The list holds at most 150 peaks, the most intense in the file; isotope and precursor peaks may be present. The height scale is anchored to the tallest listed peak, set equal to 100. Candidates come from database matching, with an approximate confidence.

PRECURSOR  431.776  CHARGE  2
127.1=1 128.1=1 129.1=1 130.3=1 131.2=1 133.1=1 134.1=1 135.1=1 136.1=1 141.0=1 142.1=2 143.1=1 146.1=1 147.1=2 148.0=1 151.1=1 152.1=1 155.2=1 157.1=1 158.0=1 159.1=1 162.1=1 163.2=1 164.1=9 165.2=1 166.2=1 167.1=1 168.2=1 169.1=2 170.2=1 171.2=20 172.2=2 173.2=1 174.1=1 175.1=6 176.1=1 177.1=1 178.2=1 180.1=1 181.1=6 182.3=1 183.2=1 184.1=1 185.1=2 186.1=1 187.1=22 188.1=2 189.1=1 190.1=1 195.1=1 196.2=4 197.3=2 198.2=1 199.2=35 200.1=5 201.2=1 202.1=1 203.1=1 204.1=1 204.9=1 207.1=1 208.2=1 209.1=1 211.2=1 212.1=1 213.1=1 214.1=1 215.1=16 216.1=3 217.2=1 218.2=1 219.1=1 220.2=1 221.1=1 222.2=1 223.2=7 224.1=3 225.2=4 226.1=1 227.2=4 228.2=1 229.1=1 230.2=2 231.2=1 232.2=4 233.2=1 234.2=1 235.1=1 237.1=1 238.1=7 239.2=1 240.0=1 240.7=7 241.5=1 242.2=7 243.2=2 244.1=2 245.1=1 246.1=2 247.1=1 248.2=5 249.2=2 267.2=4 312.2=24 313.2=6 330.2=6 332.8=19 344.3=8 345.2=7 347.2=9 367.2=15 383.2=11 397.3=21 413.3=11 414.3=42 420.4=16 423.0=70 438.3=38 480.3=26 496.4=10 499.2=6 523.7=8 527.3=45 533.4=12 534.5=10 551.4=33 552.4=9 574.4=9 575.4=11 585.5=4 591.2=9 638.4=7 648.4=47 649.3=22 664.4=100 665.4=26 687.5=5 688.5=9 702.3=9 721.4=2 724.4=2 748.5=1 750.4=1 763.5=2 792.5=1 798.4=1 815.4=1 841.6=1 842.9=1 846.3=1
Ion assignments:
- y2 +GR(+6.02), 238.1
- y3 +E, 367.2
- y4 +A, 438.3
- y5 +L, 551.4
- y6 +L, 664.4
- y6++, 332.8
- y7 +V, 763.5
- b2 +VV, 199.2
- b3 +L, 312.2
- b5 +LA, 496.4
- y1-NH3, 164.1
- y5-H2O, 533.4
- a2, 171.2
- precursor-H2O++, 423.0
- y5 M+1, 552.4
- y6 M+1, 665.4
Candidate: VVLLAEGR(+6.02) (99%)
Modified residues: a heavy SILAC label on R8
Elemental formula: C32[13C]6H69N11O11
Monoisotopic mass: 861.5379 Da
Backbone bonds with an ion: 6 of 7
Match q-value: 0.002
Protein match: S-adenosylhomocysteine hydrolase-like protein 1 (AHCYL1, O43865)
Taxon: Homo sapiens

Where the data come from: Organism(s): Homo sapiens. Conditions of this sample: strain: Flp-In T-REx 293; material: cells; time: 3 h induction. Proteins were cut into peptides with trypsin. Measurements were performed with LTQ Orbitrap Elite as the instrument. The fragment scans are low resolution (about ±0.5 m/z).